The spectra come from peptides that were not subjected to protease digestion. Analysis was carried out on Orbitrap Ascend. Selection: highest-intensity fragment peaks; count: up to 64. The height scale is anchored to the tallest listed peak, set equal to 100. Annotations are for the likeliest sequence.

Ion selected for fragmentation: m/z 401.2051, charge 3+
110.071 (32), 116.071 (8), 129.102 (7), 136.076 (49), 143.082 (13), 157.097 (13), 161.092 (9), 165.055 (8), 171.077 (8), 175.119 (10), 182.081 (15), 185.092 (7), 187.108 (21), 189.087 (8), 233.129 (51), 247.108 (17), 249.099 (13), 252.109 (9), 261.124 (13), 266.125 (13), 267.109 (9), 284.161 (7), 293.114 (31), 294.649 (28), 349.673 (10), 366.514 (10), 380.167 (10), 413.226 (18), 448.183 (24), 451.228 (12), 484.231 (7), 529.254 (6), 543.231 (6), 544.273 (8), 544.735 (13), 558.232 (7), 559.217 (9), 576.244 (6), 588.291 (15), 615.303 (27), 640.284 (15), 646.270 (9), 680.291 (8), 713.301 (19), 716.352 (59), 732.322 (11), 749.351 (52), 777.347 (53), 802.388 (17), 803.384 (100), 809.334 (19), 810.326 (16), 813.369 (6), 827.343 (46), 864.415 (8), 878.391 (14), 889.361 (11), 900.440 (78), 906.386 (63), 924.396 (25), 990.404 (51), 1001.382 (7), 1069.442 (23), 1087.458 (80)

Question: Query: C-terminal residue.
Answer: Arginine, written R.

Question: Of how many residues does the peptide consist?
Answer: The peptide is 11 residues long.

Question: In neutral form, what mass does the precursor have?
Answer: The value is 1200.593 Da, the product of (m/z − 1.00728) and 3.

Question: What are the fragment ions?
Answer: 110.071 = imm H, 161.092 = a2, 171.077 = b2-18, 175.119 = y1, 189.087 = b2, 284.161 = b3-18, 349.673 = y6-18^2+, 413.226 = y3, 615.303 = y5, 716.352 = y6, 803.384 = y7, 900.440 = y8

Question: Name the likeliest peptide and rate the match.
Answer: STIPSTAMHTR (99%)

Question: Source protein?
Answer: Mucin-4 (MUC4, Q99102), residues 4292 to 4302.